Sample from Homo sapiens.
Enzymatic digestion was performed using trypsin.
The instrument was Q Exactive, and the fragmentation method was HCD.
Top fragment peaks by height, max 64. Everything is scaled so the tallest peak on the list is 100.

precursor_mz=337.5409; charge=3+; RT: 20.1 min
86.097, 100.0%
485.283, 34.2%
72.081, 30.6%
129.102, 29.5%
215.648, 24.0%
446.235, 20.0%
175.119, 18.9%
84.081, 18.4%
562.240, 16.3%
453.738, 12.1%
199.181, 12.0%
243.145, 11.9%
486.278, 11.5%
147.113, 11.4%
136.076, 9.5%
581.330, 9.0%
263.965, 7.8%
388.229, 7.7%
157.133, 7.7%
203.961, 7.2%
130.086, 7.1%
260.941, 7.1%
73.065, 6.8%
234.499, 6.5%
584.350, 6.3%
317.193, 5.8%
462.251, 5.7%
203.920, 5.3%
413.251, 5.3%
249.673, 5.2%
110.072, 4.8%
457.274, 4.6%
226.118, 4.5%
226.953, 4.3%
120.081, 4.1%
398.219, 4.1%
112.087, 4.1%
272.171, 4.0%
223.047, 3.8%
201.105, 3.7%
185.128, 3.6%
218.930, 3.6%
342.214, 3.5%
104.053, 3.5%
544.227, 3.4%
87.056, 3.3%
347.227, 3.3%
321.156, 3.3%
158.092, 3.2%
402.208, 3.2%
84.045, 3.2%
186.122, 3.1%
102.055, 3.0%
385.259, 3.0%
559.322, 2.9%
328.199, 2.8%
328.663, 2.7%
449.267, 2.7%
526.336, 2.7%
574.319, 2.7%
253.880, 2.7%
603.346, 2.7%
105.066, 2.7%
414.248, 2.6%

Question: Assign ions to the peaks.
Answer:
175.12 y1+
317.19 y3+
388.23 y4+
485.28 y5+
243.15 y5++
584.35 y6+
449.27 y9++
185.13 b2+
526.34 b5+
158.09 y1-NH3+
157.13 a2+
342.21 int NKV
413.25 int ANKV
72.08 immonium V
84.08 immonium K-NH3
86.10 immonium L/I
87.06 immonium N
112.09 immonium R-NH3

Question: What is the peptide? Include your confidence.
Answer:
  LANKVPAAAR, 99%

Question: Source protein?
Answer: Putative ribosomal protein uL10-like (RPLP0P6, Q8NHW5), residues 103 to 112 (shared; other genes: 1).